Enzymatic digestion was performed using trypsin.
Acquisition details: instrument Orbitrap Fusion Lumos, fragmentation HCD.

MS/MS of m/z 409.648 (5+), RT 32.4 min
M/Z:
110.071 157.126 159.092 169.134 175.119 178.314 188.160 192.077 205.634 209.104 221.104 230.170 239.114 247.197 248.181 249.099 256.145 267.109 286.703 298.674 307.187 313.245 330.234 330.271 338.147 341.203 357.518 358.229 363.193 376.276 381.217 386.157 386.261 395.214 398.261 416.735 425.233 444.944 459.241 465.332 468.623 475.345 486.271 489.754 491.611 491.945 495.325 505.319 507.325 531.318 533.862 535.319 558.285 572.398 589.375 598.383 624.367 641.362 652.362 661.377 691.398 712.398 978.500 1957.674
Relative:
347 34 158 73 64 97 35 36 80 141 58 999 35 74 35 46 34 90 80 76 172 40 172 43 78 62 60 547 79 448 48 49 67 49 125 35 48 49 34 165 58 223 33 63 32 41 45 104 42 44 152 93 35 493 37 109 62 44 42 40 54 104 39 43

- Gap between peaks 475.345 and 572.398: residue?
  A residue mass of 97.053, that of proline (P), matches the observed gap of 97.053.

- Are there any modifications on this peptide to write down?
  Yes, as follows: a TMT 6/10/11-plex tag on the N-terminus, a TMT 6/10/11-plex tag on K8 and a TMT 6/10/11-plex tag on K11.

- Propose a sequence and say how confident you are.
  [+229.1629]-QPWAHEHK[+229.1629]PVK[+229.1629]
Certainty: high

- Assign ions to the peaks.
  376.276 is y1; 475.345 is y2; 572.398 is y3; 286.703 is y3(2+); 465.332 is y4(2+); 533.862 is y5(2+); 598.383 is y6(2+); 444.944 is y7(3+); 468.623 is y8(3+); 358.229 is b1; 641.362 is b3; 712.398 is b4; 425.233 is b5(2+); 978.500 is b6; 489.754 is b6(2+); 558.285 is b7(2+); 491.611 is b8(3+); 589.375 is y6-H2O(2+); 330.234 is a1; 209.104 is AH internal; 239.114 is HE-CO internal; 249.099 is HE-H2O internal; 267.109 is HE internal; 338.147 is AHE internal; 495.325 is HK[+229.1629] internal; 624.367 is EHK[+229.1629] internal; 110.071 is immonium H; 159.092 is immonium W; 230.170 is cleaved tag; 491.945 is b8(3+) iso1

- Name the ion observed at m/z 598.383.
  m/z 598.383 = y6(2+); the last 6 residues (EHKPVK), charge 2+.

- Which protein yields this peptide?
  NADP-dependent malic enzyme 2 (NADP-ME2, Q9LYG3), residues 388 to 398.

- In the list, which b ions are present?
  b1, b3, b4, b5, b6, b7 and b8.

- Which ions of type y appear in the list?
  y1, y2, y3, y4, y5, y6, y7 and y8.